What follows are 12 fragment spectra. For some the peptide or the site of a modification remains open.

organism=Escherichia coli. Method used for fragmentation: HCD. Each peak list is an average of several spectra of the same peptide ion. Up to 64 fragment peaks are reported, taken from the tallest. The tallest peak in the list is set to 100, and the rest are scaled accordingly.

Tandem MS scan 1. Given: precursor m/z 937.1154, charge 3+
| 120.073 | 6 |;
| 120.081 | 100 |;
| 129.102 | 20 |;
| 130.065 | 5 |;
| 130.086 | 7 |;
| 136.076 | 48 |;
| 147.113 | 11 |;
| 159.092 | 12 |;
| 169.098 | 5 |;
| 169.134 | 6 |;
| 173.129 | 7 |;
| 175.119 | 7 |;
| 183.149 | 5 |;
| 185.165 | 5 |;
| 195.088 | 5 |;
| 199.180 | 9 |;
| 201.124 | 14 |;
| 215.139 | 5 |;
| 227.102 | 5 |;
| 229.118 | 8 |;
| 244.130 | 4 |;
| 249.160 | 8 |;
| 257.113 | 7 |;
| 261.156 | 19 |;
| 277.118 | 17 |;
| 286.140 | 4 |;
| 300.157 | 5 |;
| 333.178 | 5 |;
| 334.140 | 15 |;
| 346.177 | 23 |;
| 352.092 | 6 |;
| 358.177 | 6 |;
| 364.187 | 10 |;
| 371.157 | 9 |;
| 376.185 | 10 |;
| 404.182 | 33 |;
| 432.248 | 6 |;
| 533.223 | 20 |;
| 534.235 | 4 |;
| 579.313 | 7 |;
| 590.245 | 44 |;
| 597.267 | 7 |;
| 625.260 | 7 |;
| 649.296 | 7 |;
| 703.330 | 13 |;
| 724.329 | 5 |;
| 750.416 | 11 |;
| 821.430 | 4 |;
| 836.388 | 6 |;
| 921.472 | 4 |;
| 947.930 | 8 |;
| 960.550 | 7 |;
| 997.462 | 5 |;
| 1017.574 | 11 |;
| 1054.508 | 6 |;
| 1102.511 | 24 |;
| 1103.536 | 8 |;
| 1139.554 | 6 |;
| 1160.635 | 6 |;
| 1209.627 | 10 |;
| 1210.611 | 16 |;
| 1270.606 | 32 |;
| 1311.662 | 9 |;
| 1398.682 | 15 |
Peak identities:
120.081 immonium F
129.102 y1-H2O
130.086 y1-NH3
147.113 y1
159.092 immonium W
169.098 int. PA
195.088 int. GH
229.118 a2
244.130 y2-NH3
257.113 b2
261.156 y2
277.118 int. FE
286.140 int. LDG
300.157 int. EGL
334.140 int. FEG
358.177 y3-H2O
376.185 y3
404.182 b3
533.223 b4
534.235 b4 isotope
590.245 b5
649.296 y5
703.330 b6
724.329 y14-NH3++
947.930 y18++
997.462 y19++
1102.511 y10
1270.606 y12
ID: (fo)-DLFEGLLVSDLDGHPAPGVAESWDNK
Match confidence: 99%
Modified residues: formylation on the N-terminus
Species: Escherichia coli

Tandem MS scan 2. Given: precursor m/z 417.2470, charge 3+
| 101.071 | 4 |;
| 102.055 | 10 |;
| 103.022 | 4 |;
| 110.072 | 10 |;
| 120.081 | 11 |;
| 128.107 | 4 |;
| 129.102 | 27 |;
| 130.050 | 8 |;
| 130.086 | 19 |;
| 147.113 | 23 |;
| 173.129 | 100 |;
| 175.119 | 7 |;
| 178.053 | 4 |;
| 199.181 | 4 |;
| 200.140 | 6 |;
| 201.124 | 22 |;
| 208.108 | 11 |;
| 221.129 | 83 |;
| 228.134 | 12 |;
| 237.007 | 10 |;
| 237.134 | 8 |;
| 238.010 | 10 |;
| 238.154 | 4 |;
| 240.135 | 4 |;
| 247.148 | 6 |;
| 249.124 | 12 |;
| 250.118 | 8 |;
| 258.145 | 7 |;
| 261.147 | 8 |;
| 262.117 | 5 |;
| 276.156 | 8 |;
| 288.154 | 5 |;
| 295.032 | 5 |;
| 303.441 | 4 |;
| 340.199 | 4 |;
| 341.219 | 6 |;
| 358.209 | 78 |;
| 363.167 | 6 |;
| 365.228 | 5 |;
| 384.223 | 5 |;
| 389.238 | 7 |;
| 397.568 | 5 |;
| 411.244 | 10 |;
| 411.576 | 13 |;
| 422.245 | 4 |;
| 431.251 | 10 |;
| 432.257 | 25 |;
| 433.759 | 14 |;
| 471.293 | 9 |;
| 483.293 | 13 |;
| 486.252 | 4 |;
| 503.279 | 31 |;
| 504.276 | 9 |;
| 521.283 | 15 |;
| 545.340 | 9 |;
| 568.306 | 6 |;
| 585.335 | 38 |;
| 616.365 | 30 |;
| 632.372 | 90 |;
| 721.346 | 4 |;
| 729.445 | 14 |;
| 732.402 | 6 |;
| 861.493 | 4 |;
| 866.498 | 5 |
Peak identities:
102.055 immonium E
110.072 immonium H
129.102 y1-H2O
130.086 y1-NH3
147.113 y1
258.145 y2-H2O
261.147 b4++
276.156 y2
341.219 int. IIN
365.228 y6++
384.223 b3
389.238 y3
411.244 precursor-H2O+++
411.576 precursor-NH3+++
422.245 b7-H2O++
431.251 b7++
433.759 y7++
483.293 y8++
486.252 y4-NH3
503.279 y4
504.276 y4 isotope
521.283 b4
616.365 y5
729.445 y6
861.493 b7
866.498 y7
ID: (ac)-NKVHIINLEK
Match confidence: 50%
Alternative assignments: NK(ac)VHIINLEK [45%]
Species: Escherichia coli

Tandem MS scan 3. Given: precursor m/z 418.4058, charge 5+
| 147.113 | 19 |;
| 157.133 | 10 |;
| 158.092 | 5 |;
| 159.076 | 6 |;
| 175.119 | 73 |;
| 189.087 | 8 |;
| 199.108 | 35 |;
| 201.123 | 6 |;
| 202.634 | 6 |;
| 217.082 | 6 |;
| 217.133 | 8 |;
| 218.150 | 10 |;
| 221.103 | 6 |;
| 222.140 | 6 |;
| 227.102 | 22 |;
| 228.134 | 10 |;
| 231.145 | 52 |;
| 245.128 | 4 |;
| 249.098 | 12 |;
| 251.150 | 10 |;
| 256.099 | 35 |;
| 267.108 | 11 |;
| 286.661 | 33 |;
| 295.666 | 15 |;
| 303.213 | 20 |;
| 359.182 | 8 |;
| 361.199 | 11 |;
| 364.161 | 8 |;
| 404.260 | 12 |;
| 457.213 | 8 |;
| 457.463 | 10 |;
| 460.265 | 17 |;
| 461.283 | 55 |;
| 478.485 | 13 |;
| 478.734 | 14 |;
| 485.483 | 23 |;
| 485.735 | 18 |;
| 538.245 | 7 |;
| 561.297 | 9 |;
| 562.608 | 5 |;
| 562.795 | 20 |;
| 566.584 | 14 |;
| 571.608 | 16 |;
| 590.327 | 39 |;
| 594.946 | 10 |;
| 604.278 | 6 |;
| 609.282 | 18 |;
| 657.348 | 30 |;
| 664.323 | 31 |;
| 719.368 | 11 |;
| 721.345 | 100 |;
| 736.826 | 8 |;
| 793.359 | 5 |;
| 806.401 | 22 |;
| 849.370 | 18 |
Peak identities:
158.092 y1-NH3
175.119 y1
202.634 y3++
217.133 a2
222.140 y4-H2O++
228.134 int. GIG
231.145 y4++
245.128 b2
286.661 y5-H2O++
295.666 y5++
303.213 y2
364.161 int. PEH
404.260 y3
457.213 b13+++
461.283 y4
590.327 y5
719.368 y6
806.401 y7
ID: FPEHCGIGIKPCSEEGTKR
Match confidence: 90%
Modified residues: none
Species: Escherichia coli

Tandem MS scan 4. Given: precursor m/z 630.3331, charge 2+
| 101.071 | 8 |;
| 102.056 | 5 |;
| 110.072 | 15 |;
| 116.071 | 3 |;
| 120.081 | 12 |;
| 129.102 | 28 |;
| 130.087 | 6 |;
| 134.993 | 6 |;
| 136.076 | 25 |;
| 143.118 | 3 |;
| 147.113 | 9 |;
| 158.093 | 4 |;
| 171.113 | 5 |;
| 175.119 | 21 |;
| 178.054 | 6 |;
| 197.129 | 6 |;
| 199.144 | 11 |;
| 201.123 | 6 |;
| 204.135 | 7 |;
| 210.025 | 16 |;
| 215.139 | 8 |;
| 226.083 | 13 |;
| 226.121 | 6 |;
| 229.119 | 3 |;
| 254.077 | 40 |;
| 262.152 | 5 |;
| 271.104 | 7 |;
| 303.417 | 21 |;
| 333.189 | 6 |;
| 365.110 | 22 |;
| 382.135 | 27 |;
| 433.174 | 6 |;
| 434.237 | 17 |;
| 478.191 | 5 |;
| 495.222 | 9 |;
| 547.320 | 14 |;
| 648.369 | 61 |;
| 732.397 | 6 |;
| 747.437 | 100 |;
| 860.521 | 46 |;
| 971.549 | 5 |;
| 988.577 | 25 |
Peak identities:
101.071 immonium Q
158.093 y1-NH3
175.119 y1
197.129 int. TL-H2O
201.123 int. VT
215.139 int. TL
254.077 b2-H2O
262.152 y2
333.189 y3
382.135 b3-H2O
434.237 y4
495.222 b4-H2O
547.320 y5
648.369 y6
747.437 y7
860.521 y8
971.549 y9-NH3
988.577 y9
ID: (ac)-DNQIVTLTASR
Match confidence: 99%
Modified residues: acetylation on the N-terminus
Species: Escherichia coli

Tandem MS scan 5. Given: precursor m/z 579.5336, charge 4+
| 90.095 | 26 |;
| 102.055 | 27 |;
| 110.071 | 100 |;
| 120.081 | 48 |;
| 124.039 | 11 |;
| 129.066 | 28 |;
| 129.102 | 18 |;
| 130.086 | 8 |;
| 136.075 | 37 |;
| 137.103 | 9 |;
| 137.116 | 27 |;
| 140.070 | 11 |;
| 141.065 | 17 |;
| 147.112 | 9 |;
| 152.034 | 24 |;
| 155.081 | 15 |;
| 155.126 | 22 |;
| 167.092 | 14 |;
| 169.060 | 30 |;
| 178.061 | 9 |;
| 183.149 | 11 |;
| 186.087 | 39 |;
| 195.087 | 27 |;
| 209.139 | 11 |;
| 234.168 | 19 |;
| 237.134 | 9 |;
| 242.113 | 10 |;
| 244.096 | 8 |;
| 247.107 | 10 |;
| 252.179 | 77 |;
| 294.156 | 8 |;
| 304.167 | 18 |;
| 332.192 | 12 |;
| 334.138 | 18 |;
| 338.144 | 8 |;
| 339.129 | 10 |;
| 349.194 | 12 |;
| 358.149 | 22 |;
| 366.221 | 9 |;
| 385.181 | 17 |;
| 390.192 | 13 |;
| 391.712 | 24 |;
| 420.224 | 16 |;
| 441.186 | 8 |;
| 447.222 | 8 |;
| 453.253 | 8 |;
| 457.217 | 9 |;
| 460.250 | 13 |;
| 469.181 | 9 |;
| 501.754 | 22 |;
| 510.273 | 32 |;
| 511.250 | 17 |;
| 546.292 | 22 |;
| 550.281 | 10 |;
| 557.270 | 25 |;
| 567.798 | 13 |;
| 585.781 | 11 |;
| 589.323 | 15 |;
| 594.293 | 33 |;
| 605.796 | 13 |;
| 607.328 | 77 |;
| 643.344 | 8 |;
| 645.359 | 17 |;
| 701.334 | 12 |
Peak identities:
102.055 immonium E
110.071 immonium H
129.102 y1-H2O
130.086 y1-NH3
136.075 immonium Y
147.112 y1
169.060 b2-NH3
186.087 b2
447.222 b8-H2O++
ID: GQYGH(cam)VVIDM(cam)YPLEPGSNPK
Match confidence: 30%
Alternative assignments: GQYGHVVIDM(cam)YPLE(cam)PGSNPK [10%]; GQYGH(cam)VVIDMYPLE(cam)PGSNPK [5%]; GQYGH(cam)VVID(cam)MYPLEPGSNPK [5%]

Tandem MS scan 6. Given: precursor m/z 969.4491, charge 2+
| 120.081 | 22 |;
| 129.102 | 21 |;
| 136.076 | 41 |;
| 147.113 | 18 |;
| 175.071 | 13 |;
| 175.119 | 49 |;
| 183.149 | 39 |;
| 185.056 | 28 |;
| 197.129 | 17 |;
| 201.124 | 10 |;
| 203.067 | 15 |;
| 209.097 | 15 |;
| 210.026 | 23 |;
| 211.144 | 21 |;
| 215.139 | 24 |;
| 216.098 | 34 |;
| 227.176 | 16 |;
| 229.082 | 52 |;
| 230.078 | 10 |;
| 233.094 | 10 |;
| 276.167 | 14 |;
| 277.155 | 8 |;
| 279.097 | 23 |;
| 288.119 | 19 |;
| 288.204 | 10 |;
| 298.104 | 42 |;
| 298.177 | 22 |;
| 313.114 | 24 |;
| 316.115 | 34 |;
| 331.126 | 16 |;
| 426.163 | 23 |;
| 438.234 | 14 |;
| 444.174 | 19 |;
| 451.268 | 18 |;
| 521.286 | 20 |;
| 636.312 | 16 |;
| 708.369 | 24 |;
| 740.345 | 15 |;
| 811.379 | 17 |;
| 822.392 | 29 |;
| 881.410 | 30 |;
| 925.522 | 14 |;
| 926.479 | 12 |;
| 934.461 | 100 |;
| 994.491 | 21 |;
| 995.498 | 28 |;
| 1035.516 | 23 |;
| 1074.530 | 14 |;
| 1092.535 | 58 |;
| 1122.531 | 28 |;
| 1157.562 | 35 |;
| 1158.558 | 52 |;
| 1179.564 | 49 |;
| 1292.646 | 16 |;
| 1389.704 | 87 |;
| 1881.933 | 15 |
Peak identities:
136.076 immonium Y
175.119 y1
288.204 y2
298.177 int. PLS
313.114 int. DSQ-H2O
331.126 int. DSQ
451.268 y3
708.369 y6
934.461 y8
1035.516 y9
1074.530 y10-H2O
1092.535 y10
1179.564 y11
1292.646 y12
1389.704 y13
ID: M(ox)ADSQPLSGTPEGAEYLR
Match confidence: 99%
Modified residues: oxidation on M1

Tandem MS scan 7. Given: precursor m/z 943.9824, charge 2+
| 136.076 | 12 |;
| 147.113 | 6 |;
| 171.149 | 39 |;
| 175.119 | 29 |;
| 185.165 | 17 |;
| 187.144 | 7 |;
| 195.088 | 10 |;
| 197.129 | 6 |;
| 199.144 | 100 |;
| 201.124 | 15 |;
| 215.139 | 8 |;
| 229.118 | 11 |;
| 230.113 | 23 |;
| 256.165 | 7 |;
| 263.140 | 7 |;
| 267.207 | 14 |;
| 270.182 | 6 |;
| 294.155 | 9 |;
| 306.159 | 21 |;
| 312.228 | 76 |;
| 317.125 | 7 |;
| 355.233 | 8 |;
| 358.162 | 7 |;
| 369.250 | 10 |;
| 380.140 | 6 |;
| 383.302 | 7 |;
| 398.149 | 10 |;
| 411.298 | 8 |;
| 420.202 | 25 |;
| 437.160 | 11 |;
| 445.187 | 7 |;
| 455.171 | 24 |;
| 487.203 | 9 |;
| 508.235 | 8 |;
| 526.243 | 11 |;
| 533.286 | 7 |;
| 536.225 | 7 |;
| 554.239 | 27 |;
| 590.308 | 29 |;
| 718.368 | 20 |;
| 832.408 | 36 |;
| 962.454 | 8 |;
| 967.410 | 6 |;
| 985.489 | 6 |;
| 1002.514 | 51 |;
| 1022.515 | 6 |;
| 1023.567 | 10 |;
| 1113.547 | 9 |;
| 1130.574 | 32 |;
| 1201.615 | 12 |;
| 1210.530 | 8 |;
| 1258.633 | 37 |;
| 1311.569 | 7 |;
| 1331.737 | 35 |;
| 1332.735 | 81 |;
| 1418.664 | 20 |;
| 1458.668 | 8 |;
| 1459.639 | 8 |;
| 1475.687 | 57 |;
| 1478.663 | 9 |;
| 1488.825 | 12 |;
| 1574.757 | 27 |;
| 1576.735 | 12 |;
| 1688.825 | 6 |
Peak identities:
171.149 a2
175.119 y1
199.144 b2
270.182 int. IVG
306.159 y2
312.228 b3
369.250 int. VIVG
383.302 a4
411.298 b4
420.202 y3
533.286 y4
590.308 y5
718.368 y6
832.408 y7
985.489 y9-NH3
1002.514 y9
1113.547 y10-NH3
1130.574 y10
1201.615 y11
1258.633 y12
1459.639 y14-NH3
1688.825 y16
ID: VVIVGC(cm)GAQGLNQGLNMR
Match confidence: 99%
Modified residues: carboxymethylation on C6
Species: Escherichia coli

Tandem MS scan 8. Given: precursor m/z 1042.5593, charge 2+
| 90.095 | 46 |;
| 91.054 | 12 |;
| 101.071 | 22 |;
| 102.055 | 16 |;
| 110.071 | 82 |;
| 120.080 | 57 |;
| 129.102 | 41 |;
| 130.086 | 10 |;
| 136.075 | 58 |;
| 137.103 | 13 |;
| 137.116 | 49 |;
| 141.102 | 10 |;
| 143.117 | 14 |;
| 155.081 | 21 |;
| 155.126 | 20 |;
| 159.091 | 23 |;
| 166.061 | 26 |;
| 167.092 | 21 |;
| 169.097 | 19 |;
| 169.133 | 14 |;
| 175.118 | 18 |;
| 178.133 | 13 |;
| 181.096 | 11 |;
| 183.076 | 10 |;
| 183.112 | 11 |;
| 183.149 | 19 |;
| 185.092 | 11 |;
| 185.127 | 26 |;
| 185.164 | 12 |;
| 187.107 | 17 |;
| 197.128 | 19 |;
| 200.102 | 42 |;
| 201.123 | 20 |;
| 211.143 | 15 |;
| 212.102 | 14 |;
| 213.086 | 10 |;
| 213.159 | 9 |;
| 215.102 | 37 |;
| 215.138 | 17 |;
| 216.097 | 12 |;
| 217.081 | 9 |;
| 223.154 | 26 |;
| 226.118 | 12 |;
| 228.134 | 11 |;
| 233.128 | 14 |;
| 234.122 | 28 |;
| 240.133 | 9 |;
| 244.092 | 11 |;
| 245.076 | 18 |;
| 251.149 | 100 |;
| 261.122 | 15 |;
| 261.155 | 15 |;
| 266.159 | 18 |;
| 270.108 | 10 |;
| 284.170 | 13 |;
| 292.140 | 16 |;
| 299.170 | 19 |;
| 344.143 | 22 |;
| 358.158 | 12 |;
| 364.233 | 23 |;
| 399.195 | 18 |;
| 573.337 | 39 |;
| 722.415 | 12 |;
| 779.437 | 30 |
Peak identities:
102.055 immonium E
110.071 immonium H
137.116 y1-H2O
155.126 y1
223.154 a2
251.149 b2
266.159 y2-H2O
284.170 y2
358.158 int. IDE
364.233 b3
399.195 y3
722.415 y6
779.437 y7
ID: LHIGDGLDNGVTIGPLIDEK(+8)
Match confidence: 90%
Modified residues: a heavy SILAC label on K20
Species: Escherichia coli

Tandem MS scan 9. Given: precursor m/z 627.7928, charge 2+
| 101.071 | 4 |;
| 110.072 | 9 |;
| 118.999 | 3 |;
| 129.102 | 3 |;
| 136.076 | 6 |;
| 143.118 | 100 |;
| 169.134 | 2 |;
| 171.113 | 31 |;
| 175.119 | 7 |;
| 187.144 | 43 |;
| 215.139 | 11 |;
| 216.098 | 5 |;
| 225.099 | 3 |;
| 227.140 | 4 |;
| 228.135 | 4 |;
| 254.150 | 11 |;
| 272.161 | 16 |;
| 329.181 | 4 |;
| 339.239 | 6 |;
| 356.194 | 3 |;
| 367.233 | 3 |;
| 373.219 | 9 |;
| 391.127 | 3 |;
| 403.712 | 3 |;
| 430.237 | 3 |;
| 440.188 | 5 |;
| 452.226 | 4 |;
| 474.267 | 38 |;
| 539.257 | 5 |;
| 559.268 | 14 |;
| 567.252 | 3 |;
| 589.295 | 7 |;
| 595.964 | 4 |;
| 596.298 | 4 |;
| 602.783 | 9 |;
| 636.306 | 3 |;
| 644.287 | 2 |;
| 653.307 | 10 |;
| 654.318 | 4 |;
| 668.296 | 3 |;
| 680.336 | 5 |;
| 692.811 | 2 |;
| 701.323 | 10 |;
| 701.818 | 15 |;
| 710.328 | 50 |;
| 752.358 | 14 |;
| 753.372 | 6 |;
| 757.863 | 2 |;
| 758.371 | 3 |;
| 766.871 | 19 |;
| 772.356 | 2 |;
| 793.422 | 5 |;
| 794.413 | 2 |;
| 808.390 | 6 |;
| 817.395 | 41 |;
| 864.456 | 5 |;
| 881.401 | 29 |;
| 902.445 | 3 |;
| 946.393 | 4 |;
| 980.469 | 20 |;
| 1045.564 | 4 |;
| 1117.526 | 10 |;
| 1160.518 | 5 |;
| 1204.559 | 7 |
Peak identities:
101.071 immonium Q
136.076 immonium Y
175.119 y1
391.127 b3
452.226 y4
567.252 y5
680.336 y6
793.422 y7
794.413 y7 isotope
864.456 y8
ID: M(ox)N(deam)QALLDGGYR
Match confidence: 65%
Alternative assignments: M(ox)DQALLDGGYR [15%]; M(ox)NQ(deam)ALLDGGYR [5%]

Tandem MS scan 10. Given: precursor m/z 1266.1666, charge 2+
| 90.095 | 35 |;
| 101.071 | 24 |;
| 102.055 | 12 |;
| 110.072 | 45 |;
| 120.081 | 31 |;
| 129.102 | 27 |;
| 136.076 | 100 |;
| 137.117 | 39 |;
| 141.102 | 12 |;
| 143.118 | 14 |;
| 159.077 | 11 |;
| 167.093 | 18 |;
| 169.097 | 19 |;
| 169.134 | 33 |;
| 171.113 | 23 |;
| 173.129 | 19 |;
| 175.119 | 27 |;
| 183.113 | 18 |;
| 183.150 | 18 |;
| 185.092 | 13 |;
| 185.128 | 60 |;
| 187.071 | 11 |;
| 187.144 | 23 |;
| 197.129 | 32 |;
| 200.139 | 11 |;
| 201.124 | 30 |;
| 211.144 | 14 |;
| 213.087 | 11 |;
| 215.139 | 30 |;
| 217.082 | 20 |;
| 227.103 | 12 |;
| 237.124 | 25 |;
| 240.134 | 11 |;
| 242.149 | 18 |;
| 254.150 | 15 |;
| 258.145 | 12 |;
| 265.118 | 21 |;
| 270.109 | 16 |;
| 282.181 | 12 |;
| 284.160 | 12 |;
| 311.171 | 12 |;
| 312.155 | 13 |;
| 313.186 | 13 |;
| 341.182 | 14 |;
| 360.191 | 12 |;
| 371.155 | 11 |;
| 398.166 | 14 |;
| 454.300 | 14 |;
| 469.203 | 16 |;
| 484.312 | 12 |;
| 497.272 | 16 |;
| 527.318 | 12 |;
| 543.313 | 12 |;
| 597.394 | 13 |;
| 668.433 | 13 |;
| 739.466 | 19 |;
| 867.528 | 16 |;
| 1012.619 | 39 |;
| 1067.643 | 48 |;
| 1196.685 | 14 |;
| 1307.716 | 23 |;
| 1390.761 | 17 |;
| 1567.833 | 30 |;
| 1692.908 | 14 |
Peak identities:
110.072 immonium H
136.076 immonium Y
173.129 a2
183.113 b2-H2O
185.128 y1
201.124 b2
242.149 y2
360.191 int. YVP
454.300 y4
1012.619 y8
1567.833 y13
ID: VTLDTATYVPIDDDHK(+8)WVVLGR(+10)
Match confidence: 90%
Modified residues: a heavy SILAC label on K16 and a heavy SILAC label on R22
Species: Escherichia coli

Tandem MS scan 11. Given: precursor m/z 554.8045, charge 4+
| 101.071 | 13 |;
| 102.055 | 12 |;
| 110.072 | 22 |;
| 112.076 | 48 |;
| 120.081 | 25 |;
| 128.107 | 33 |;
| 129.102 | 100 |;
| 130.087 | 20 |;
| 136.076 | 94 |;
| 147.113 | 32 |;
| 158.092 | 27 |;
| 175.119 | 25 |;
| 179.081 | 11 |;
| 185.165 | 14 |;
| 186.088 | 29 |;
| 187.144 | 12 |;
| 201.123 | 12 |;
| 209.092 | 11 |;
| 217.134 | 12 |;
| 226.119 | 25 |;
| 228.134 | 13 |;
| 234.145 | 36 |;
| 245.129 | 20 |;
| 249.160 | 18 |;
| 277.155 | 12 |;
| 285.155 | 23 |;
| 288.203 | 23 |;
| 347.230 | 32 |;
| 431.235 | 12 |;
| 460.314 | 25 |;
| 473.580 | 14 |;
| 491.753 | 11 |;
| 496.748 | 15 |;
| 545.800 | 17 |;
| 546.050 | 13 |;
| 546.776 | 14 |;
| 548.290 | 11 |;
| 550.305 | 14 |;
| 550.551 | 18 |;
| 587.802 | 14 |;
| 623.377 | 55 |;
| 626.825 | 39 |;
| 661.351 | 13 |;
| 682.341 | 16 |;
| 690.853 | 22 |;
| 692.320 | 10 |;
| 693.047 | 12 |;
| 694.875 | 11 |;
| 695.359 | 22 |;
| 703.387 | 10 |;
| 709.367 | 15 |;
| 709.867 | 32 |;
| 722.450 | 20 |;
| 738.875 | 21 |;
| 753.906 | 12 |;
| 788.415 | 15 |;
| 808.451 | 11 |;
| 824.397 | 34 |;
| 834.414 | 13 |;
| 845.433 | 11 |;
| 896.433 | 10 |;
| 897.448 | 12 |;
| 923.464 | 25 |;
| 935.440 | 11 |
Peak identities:
102.055 immonium E
110.072 immonium H
112.076 a1
120.081 immonium F
129.102 y1-H2O
130.087 y1-NH3
136.076 immonium Y
147.113 y1
179.081 b2-H2O
234.145 y2
347.230 y3
460.314 y4
550.305 precursor-H2O++++
550.551 precursor-NH3++++
623.377 y5
693.047 y18+++
722.450 y6
738.875 b13-H2O++
788.415 b14-H2O++
ID: (ac)-PGTIKPHTKFESEVYILSK
Match confidence: 75%
Alternative assignments: PGTIKPHTK(ac)FESEVYILSK [5%]; PGTIK(ac)PHTKFESEVYILSK [5%]

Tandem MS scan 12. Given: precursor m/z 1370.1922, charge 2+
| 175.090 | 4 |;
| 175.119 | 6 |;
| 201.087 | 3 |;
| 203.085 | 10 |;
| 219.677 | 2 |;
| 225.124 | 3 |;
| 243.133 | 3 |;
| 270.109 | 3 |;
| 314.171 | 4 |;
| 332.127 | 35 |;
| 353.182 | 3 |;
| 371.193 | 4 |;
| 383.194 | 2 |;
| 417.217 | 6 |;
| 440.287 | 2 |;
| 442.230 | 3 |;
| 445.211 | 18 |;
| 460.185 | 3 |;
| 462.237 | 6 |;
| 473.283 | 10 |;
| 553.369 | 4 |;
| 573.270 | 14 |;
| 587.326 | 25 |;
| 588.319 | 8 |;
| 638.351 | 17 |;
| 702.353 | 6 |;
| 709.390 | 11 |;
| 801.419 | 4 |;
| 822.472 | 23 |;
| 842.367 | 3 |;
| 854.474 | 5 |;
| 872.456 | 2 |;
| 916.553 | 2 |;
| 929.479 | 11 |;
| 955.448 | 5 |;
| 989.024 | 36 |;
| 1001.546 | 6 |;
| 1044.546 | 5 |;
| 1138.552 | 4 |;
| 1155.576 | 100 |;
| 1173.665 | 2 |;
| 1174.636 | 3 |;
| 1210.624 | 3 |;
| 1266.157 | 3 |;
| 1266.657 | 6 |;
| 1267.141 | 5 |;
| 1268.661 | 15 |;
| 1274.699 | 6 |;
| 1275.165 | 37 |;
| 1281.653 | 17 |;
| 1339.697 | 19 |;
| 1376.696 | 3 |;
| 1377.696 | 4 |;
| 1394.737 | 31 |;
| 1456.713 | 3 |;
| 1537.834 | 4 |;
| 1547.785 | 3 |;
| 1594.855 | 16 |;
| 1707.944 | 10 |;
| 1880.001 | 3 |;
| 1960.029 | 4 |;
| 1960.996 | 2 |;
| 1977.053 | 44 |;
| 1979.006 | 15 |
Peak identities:
175.119 y1
270.109 int. PGD
314.171 int. AEL
353.182 int. ELQ-H2O
371.193 int. ELQ
383.194 int. PGDL
442.230 int. AELQ
473.283 y4
587.326 y5
702.353 y6
801.419 y7
872.456 y8
929.479 y9
1138.552 y11-NH3
1155.576 y11
1268.661 y12
1339.697 y13
ID: PFM(ox)AELQPGDLGKAIPEGAVDNGQLR
Match confidence: 90%
Modified residues: oxidation on M3
Species: Escherichia coli